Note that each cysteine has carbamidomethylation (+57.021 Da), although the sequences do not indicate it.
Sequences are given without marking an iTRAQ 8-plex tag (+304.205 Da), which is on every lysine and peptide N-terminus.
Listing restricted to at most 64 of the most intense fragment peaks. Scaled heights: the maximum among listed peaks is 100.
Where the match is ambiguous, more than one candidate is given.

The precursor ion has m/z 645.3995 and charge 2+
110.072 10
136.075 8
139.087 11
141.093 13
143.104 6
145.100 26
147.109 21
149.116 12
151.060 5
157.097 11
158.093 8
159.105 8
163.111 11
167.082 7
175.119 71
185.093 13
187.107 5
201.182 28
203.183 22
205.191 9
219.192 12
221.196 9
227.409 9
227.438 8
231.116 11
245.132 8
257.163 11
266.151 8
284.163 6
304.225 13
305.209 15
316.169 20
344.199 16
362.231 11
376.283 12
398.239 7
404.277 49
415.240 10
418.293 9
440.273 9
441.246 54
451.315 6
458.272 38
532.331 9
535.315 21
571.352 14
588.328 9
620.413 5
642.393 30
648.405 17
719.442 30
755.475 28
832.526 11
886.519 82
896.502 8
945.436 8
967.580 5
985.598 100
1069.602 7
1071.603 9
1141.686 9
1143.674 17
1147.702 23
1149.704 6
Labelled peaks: y1 +R 175.119 | y4 +PSV 458.272 | y5 +L 571.352 | y6 +A 642.393 | y7 +L 755.475 | y8 +M 886.519 | b1 +V 404.277 | b2 +M 535.315 | b3 +L 648.405 | b4 +A 719.442 | b5 +L 832.526 | y1-17 158.093 | y2-17 257.163 | y4-17 441.246 | a1 376.283 | a3 620.413 | internal-PS-28 157.097 | internal-PS-18 167.082 | internal-PS 185.093 | internal-SV 187.107 | internal-ML 245.132 | internal-MLA 316.169
Suggested sequence: VMLALPSVR, 0.99
Modifications: only the fixed ones | Calculated mass: 1288.7844 Da | Error: +0.1 ppm | Matched intensity: 49% | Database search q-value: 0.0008 | Measured neutral mass: 1288.784 Da

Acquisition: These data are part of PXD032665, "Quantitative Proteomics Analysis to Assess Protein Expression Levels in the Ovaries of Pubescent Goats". Material from Capra hircus was analysed. The sample: strain: Anhui white goat; material: ovary; itraq mix: prepubertal and pubertal ovaries. The enzyme used for digestion was trypsin. Recorded on Q Exactive HF.